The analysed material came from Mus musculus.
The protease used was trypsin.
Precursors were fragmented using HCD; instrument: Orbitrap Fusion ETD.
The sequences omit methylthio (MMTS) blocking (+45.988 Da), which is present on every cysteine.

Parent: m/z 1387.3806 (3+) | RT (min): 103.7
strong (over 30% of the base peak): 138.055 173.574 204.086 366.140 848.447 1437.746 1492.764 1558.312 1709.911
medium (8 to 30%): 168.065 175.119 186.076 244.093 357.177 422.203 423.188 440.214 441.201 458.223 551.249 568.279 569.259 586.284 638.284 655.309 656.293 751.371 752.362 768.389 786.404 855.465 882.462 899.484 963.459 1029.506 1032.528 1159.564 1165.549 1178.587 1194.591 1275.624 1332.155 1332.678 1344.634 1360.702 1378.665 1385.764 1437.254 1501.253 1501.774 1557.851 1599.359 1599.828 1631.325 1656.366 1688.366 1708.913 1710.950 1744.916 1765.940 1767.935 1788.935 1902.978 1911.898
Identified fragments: 175.119: y1; 244.093: b2; 357.177: b3; 440.214: b4-H2O; 441.201: b4-NH3; 458.223: b4; 568.279: b5-H2O; 569.259: b5-NH3; 586.284: b5; 655.309: b6-H2O; 656.293: b6-NH3; 768.389: b7-H2O; 786.404: b7; 848.447: y8; 882.462: b8-NH3; 899.484: b8; 963.459: y9; 1029.506: b9-NH3; 1275.624: y23 2+; 1332.155: y24 2+; 1385.764: y13; 1437.254: y26 2+; 1437.746: y26 2+ M+1; 1492.764: y27-NH3 2+; 1501.253: y27 2+; 1599.359: b28 2+; 1631.325: y29 2+; 1708.913: y16; 1709.911: y16 M+1; 1765.940: y17; 1902.978: y18
Shortlist:
* QDLTQSLIM(ox)IQPILYSYSFHGPPEPVLLDSSSILADR	90%
Modifications: oxidation on M9
Elemental formula: C188H295N45O59S
Precursor error: +0.3 ppm
Explained intensity: 47%
Backbone bonds with an ion: 17 of 36
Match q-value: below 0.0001
Neutral mass: 4159.120 Da
Stretches of unproven order: Q1-D2, S6-L7, M9-I10, P12-I13, Y15-F19, P22-E24, P25-L28, S30-D36